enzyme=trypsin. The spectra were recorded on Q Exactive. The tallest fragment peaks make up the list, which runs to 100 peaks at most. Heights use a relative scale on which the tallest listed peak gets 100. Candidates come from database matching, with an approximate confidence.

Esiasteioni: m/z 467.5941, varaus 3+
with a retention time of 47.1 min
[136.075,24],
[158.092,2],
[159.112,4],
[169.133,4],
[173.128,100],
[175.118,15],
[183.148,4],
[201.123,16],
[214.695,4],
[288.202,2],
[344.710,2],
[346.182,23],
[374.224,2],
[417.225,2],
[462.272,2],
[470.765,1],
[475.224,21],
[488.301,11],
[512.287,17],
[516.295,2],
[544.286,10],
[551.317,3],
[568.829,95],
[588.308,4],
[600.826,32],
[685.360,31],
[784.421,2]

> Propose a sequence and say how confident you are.
1. SIIM[Oxidation]RVPLEGGGR (confident, 99%)

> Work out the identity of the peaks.
m/z 158.092: y1-17
m/z 173.128: a2
m/z 175.118: y1
m/z 201.123: b2
m/z 346.182: y4
m/z 417.225: IM[Oxidation]R internal
m/z 470.765: y9^2
m/z 475.224: y5
m/z 512.287: y10-64^2
m/z 516.295: IM[Oxidation]RV internal
m/z 544.286: y10^2
m/z 568.829: y11-64^2
m/z 588.308: y6
m/z 600.826: y11^2
m/z 685.360: y7
m/z 784.421: y8

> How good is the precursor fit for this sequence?
The calculated m/z is 467.5941, so the error is -0.1 ppm.

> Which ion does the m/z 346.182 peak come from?
m/z 346.182 is identified as y4, representing the last 4 residues (GGGR), charge 1+.

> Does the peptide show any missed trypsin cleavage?
Missed cleavages: 1; C-terminal to R5.